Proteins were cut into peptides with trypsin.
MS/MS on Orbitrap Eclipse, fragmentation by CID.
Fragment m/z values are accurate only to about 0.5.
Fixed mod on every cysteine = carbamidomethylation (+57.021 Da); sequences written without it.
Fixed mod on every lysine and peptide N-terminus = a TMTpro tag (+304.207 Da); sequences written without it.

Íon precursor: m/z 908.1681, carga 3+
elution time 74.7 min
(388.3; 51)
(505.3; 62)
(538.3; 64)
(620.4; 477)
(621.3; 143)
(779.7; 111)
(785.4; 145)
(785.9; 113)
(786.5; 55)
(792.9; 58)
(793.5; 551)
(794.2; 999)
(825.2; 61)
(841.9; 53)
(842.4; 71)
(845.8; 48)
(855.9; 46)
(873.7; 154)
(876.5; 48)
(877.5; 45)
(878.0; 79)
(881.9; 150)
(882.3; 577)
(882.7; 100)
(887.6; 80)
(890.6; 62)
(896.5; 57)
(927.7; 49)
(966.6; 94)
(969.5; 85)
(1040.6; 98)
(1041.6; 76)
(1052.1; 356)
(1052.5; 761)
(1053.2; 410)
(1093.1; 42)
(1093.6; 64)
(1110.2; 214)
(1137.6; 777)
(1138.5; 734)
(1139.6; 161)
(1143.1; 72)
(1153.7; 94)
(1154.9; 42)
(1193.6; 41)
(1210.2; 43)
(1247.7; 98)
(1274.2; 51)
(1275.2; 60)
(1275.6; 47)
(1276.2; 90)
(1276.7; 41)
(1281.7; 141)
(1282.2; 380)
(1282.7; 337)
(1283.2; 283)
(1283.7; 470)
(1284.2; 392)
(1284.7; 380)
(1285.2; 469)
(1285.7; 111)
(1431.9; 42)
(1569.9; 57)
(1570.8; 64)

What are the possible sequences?
1) SLDGSYLLKPAGSGTEVTYR (confidence 0.98)

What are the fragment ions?
- 505.3: b2
- 538.3: y4
- 620.4: b3
- 621.3: b3 iso1
- 785.4: y12 2+
- 793.5: b9 2+
- 927.7: b6
- 969.5: y9
- 1040.6: b7 or y10
- 1052.5: y17 2+
- 1093.1: b16 2+
- 1137.6: y11
- 1153.7: b8
- 1154.9: b8 iso1
- 1569.9: y12
- 1570.8: y12 iso1

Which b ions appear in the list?
b2, b3, b6, b8, b9 and b16.

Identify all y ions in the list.
y4, y9, y11, y12 and y17.